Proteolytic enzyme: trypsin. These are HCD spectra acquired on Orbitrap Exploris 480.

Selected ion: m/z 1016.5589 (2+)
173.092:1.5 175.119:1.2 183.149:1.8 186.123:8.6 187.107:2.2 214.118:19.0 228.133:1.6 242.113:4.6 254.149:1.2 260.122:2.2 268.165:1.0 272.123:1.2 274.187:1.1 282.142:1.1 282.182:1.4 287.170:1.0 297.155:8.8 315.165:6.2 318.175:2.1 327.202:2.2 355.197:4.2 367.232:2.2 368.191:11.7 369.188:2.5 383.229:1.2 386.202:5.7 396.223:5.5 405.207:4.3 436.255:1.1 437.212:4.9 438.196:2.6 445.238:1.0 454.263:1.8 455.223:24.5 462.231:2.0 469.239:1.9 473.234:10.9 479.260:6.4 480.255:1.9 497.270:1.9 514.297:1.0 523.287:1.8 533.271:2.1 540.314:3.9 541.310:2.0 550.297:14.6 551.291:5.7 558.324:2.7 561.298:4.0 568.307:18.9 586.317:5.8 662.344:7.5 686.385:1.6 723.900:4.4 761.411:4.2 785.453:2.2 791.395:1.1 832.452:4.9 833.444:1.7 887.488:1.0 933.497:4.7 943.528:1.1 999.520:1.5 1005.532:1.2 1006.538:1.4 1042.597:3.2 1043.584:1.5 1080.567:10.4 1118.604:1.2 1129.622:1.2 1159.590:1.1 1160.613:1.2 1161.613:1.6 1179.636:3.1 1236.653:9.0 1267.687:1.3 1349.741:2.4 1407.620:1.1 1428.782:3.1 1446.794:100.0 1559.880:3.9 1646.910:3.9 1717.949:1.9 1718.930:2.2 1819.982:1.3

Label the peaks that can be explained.
318.175 -> y4, 405.207 -> y5, 561.298 -> y7, 662.344 -> y8, 761.411 -> y9, 832.452 -> y10, 933.497 -> y11, 1080.567 -> y12, 1179.636 -> y13, 1236.653 -> y14, 1349.741 -> y15, 1446.794 -> y16, 723.900 -> y16^2+, 1559.880 -> y17, 1646.910 -> y18, 1717.949 -> y19, 214.118 -> b2, 315.165 -> b3, 386.202 -> b4, 473.234 -> b5, 586.317 -> b6, 187.107 -> y2-NH3, 1161.613 -> y13-H2O, 1428.782 -> y16-H2O, 297.155 -> b3-H2O, 368.191 -> b4-H2O, 455.223 -> b5-H2O, 568.307 -> b6-H2O, 186.123 -> a2, 287.170 -> a3, 445.238 -> a5, 558.324 -> a6, 173.092 -> int. TA, 242.113 -> int. TAS-H2O, 260.122 -> int. TAS, 268.165 -> int. PLG, 367.232 -> int. PLGV, 514.297 -> int. PLGVF

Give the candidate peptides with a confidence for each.
NVTASIPLGVFTAVTGVSGGGK
How sure: almost certain

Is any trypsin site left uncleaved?
None were missed.